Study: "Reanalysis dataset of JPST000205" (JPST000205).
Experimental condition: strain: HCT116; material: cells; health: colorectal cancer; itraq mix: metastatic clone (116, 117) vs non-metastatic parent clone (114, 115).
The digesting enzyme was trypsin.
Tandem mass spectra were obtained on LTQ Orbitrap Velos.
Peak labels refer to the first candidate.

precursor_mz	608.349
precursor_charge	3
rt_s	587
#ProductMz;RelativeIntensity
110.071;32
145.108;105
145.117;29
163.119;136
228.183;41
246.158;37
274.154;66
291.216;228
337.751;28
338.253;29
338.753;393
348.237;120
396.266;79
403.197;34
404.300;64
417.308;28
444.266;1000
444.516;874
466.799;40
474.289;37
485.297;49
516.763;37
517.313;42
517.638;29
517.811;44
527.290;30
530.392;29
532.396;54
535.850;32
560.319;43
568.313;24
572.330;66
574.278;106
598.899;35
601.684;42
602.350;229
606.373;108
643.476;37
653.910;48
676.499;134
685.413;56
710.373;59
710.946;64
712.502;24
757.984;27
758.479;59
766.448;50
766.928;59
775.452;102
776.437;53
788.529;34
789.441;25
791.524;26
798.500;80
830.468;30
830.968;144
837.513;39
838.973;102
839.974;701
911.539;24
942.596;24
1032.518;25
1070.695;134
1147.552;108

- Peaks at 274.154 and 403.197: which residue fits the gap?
  gap=129.043; residue=glutamate (E); residue mass=129.043

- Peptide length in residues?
  A total of 11 residues.

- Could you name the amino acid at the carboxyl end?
  That is lysine (K).

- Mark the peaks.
  291.216 [y1 +K(itraq4)]; 404.300 [y2 +L]; 676.499 [y3 +K(itraq4)]; 338.753 [y3++]; 791.524 [y4 +D]; 396.266 [y4++]; 517.811 [y7++ +GGE]; 653.910 [y8++ +K(itraq4)]; 474.289 [y9+++ +N]; 775.452 [y10++ +E]; 274.154 [b1 +(itraq4)-E]; 403.197 [b2 +E]; 789.441 [b4 +NK(itraq4)]; 1032.518 [b7 +GGE]; 516.763 [b7++]; 1147.552 [b8 +D]; 574.278 [b8++]; 710.373 [b9++ +K(itraq4)]; 766.928 [b10++ +L]; 766.448 [y10-H2O++]; 246.158 [a1]; 602.350 [precursor-H2O+++]

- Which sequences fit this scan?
  (itraq4)-EENK(itraq4)GGEDK(itraq4)LK(itraq4)
Probability: 99%